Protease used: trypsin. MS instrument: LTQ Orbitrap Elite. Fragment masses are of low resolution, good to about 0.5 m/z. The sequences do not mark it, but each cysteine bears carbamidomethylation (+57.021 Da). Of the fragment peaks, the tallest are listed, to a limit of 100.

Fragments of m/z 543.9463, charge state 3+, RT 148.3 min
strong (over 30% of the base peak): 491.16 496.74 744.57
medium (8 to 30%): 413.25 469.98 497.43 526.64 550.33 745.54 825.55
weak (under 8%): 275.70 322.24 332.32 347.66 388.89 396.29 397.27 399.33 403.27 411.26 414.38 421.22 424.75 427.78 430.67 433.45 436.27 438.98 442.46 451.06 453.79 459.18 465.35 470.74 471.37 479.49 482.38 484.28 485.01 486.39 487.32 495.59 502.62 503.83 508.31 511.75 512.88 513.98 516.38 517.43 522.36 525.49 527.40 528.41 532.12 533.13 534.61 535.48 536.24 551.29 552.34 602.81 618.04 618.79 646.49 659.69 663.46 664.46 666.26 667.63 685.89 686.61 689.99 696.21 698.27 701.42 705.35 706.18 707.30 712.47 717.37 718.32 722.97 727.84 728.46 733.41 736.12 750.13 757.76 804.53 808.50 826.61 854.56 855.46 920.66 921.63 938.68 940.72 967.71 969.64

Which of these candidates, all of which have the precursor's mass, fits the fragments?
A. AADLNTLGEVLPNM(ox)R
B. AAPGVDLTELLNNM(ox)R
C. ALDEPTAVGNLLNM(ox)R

Option: B; peptide: AAPGVDLTELLNNM(ox)R.

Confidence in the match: 99%
Interpreted peaks: 322.24 -> y2 | 436.27 -> y3 | 550.33 -> y4 | 551.29 -> y4 iso1 | 663.46 -> y5 | 664.46 -> y5 iso1 | 744.57 -> y13++ | 854.56 -> b9 | 855.46 -> b9 iso1 | 967.71 -> b10